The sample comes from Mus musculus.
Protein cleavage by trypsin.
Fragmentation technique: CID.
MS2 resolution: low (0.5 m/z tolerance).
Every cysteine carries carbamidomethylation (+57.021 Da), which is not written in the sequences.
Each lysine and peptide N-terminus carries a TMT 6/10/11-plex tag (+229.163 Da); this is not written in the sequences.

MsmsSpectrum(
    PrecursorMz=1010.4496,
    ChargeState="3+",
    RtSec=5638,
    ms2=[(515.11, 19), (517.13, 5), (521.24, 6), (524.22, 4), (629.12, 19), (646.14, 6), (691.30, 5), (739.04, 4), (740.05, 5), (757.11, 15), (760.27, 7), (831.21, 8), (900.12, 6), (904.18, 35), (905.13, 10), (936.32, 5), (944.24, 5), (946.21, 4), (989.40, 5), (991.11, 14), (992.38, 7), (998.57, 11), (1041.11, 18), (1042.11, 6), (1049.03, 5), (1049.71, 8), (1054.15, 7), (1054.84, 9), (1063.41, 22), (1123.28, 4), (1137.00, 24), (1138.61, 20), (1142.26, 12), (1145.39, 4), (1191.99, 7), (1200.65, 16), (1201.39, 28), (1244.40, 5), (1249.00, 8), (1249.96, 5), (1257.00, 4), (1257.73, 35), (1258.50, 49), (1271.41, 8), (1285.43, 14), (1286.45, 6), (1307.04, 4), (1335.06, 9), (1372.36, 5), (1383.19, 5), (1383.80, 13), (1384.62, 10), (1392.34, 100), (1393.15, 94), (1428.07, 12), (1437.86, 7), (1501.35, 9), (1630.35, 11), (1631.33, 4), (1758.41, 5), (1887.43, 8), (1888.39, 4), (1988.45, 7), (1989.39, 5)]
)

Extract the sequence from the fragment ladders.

From precursor m/z 1010.4496 and charge 3+, the neutral mass comes to 3028.327 Da.

y ions in order from the C-terminus, measured from water plus a proton (19.018):
y? 515.11: +496.09 = an unassigned stretch
y? 629.12: +114.01 = N
y? 757.11: +127.99 = Q
y? 904.18: +147.07 = F
y? 1041.11: +136.93 = H
y? 1142.26: +101.15 = T
y? 1271.41: +129.15 = E
From: last y ion; to: whole peptide (MH+); difference: 1757.92 = an unassigned stretch

The b series is read from the N-terminus and starts from a proton (1.007):
b? 517.13: +516.12 = a gap (could be M + R, or T + W, after taking off the terminal +229.16, in either order)
b? 646.14: +129.01 = E
b? 760.27: +114.13 = N
b? 831.21: +70.94 = A
b? 991.11: +159.90 = C(+57.02)
b? 1285.43: +294.32 = a gap (could be F + F, or F + M(+15.99), or M + Y, or M(+15.99) + M(+15.99), in either order)
b? 1372.36: +86.93 = S
b? 1501.35: +128.99 = E
b? 1630.35: +129.00 = E
b? 1758.41: +128.06 = Q
b? 1887.43: +129.02 = E
b? 1988.45: +101.02 = T

That gives {516.12}ENAC{294.32}SEEQETHFQN{496.09}; these steps do not settle the rest.

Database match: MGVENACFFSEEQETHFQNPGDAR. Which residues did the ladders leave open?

(tmt)-MGV accounts for the 516.12 gap (calc. 516.293).
FF accounts for the 294.32 gap (calc. 294.137).
PGDAR accounts for the 496.09 gap (calc. 496.239).
Peptide mass: 3028.328 Da (calculated).

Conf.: 0.99
Interpreted peaks:
y5 515.11
y6 +N 629.12
y7 +Q 757.11
y8 +F 904.18
y9 +H 1041.11
y9 2+ 521.24
y10 +T 1142.26
y11 +E 1271.41
y16 2+ 946.21
y21 2+ 1257.00
b3 +MGV 517.13
b4 +E 646.14
b5 +N 760.27
b6 +A 831.21
b7 +C 991.11
b9 +FF 1285.43
b10 +S 1372.36
b11 +E 1501.35
b12 +E 1630.35
b13 +Q 1758.41
b14 +E 1887.43
b14 2+ 944.24
b15 +T 1988.45
b16 2+ +H 1063.41
b17 2+ +F 1137.00
b18 2+ +Q 1201.39
b19 2+ +N 1258.50
b22 2+ +PGD 1392.34
b23 2+ +A 1428.07
y7-H2O 739.04
y7-NH3 740.05
y12-H2O 2+ 691.30
b19-H2O 2+ 1249.00
b16-NH3 2+ or b16-H2O 2+ 1054.84
y23 2+ or b21 2+ 1335.06
b22-H2O 2+ or b22-NH3 2+ 1383.80
y8 M+1 905.13
y9 M+1 1042.11
b9 M+1 1286.45
b12 M+1 1631.33
b14 M+1 1888.39
b15 M+1 1989.39